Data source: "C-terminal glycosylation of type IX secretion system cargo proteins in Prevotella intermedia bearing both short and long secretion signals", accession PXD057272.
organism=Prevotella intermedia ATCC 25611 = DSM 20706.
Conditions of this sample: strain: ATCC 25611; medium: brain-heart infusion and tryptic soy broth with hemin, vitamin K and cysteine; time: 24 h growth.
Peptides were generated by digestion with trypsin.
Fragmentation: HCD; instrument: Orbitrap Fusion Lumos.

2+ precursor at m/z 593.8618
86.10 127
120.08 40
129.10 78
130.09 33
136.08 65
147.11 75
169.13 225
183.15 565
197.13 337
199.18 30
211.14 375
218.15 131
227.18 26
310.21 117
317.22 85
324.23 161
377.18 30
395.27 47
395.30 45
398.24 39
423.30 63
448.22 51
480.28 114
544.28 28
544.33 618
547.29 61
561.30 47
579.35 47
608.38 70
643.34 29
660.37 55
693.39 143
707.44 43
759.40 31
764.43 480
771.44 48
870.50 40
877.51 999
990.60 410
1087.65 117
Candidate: VPILANVYVAK [99%]
Formula: C57H95N13O14 | Calculated mass: 1185.7121 Da | Precursor mass error: -2.6 ppm | Share of listed intensity explained: 94% | Backbone bonds with an ion: 10 of 10 | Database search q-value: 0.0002 | Measured neutral mass: 1185.709 Da | Specificity: one end was not made by the enzyme | Order not shown by the fragments: none
Assigned peaks:
mz,ion
86.10,immonium L/I
129.10,y1-H2O
130.09,y1-NH3
136.08,immonium Y
147.11,y1
169.13,a2
183.15,int. PI-CO
197.13,b2
199.18,int. IL-CO
211.14,int. PI
218.15,y2
227.18,int. IL
310.21,b3
317.22,y3
324.23,int. PIL
377.18,int. NVY
395.27,int. PILA
395.30,a4
398.24,int. LANV
423.30,b4
448.22,int. ANVY
480.28,y4
544.33,y10++
579.35,y5
608.38,b6
693.39,y6
707.44,b7
764.43,y7
870.50,b8
877.51,y8
990.60,y9
1087.65,y10